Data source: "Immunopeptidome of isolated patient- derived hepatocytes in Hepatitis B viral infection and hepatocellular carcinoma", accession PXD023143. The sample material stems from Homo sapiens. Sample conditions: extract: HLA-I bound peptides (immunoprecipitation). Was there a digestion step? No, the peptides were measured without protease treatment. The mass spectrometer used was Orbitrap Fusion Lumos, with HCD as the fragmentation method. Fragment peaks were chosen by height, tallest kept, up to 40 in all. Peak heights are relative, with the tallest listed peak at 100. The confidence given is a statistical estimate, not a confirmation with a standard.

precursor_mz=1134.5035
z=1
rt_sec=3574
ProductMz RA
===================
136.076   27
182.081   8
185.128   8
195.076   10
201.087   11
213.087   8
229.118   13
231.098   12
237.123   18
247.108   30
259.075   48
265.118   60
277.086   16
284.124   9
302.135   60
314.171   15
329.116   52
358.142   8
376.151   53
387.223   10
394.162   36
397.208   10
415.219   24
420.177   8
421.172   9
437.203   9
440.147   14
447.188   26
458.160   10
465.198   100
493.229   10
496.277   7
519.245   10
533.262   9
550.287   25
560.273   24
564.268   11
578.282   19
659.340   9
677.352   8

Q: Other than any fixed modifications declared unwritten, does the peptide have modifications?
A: Yes: oxidation on M8.

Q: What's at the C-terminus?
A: Tyrosine, i.e. Y.

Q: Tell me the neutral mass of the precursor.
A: 1133.496 Da, the result of (m/z minus 1.00728) times 1.

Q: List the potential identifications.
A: YTEAIVEM(ox)Y, near certain

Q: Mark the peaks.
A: 182.081 (y1); 329.116 (y2); 458.160 (y3); 265.118 (b2); 394.162 (b3); 465.198 (b4); 578.282 (b5); 677.352 (b6); 440.147 (y3-H2O); 493.229 (y4-CH4SO); 447.188 (b4-H2O); 560.273 (b5-H2O); 659.340 (b6-H2O); 237.123 (a2); 437.203 (a4); 550.287 (a5); 185.128 (AI internal); 201.087 (EA internal); 213.087 (TE-H2O internal); 229.118 (VE internal); 231.098 (TE internal); 259.075 (EM(ox)-H2O internal); 277.086 (EM(ox) internal); 284.124 (TEA-H2O internal); 302.135 (TEA internal); 314.171 (EAI internal); 358.142 (VEM(ox)-H2O internal); 376.151 (VEM(ox) internal); 415.219 (TEAI internal); 136.076 (Y immonium)

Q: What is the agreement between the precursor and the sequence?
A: Since the calculated m/z is 1134.5024, the error works out to +1.0 ppm.

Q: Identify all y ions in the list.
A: y1, y2 and y3.

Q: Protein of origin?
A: Myosin-14 (MYH14, Q7Z406), residues 154 to 162.

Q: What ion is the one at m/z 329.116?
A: That's y2 at m/z 329.116, in other words the last 2 residues (MY), charge 1+.